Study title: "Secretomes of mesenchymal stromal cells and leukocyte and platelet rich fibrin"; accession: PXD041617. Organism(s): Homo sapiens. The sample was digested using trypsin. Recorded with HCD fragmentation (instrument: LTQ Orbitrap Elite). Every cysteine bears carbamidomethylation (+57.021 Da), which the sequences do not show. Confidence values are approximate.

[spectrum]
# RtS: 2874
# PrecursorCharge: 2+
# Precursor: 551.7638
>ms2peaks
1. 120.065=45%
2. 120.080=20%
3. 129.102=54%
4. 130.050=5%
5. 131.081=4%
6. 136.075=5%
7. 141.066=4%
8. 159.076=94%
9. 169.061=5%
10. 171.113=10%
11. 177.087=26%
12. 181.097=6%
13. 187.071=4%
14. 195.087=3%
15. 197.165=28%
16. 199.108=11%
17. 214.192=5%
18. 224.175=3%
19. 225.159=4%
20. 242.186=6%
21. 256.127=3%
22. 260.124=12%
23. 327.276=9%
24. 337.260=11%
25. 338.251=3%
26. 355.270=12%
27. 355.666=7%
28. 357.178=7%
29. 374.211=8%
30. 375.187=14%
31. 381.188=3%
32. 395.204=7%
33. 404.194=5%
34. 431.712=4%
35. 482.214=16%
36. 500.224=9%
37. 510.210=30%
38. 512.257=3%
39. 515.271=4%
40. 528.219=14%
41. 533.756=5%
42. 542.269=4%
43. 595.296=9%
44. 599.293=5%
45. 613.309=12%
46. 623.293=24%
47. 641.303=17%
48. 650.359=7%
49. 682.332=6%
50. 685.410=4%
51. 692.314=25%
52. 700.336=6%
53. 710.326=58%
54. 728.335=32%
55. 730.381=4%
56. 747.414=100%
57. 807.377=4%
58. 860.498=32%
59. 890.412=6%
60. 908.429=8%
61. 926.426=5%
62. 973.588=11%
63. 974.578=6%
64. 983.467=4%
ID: EGFGHLSPTGT, probability 0.99
Molecular formula: C48H71N13O17
Theoretical neutral mass: 1101.5091 Da
Mass error: +3.6 ppm
Explained intensity: 54%
Bond coverage: 6 of 10
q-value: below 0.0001
Protein match: Fibrinogen gamma chain (FGG, P02679)
Protein positions: 239-249
Protein's organism: Homo sapiens
Observed mass: 1101.513 Da
Termini: one end was not made by the enzyme
Residues whose order the peaks leave open: E1-G2, F3-H5, P8-T9
Fragment annotation: 120.065 y1, 120.080 imm(F), 159.076 a2, 169.061 b2-H2O, 171.113 internal PT-CO, 177.087 y2, 181.097 internal PT-H2O, 187.071 b2, 195.087 internal GH, 199.108 internal PT, 256.127 internal PTG, 260.124 y3-H2O, 355.666 b7-H2O++, 357.178 y4-H2O, 375.187 y4, 395.204 internal GHLS, 404.194 b8-H2O++, 500.224 a5, 510.210 b5-H2O, 528.219 b5, 613.309 a6, 623.293 b6-H2O, 641.303 b6, 700.336 a7, 710.326 b7-H2O, 728.335 b7, 807.377 b8-H2O, 908.429 b9-H2O